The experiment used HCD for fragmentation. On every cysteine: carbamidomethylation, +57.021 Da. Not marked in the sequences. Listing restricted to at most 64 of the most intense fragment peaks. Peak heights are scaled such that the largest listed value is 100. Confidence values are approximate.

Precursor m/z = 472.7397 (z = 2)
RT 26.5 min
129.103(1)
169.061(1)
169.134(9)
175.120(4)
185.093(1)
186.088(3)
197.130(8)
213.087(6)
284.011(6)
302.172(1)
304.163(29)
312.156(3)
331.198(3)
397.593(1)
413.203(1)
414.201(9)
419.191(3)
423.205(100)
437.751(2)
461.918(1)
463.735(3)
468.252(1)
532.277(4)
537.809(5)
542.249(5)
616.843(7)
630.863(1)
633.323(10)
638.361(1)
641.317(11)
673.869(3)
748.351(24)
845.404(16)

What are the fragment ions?
169.134 [a2], 175.120 [y1], 185.093 [internal PD-CO], 197.130 [b2], 213.087 [internal PD], 304.163 [y2], 312.156 [b3], 413.203 [b4], 414.201 [y7-H2O 2+], 419.191 [y3], 423.205 [y7 2+], 463.735 [parent-H2O 2+], 532.277 [y4], 542.249 [internal PDTID], 633.323 [y5], 641.317 [b6], 748.351 [y6], 845.404 [y7]

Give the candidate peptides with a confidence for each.
VPDTIDER
Conf.: firm

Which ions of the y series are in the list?
y1, y2, y3, y4, y5, y6 and y7.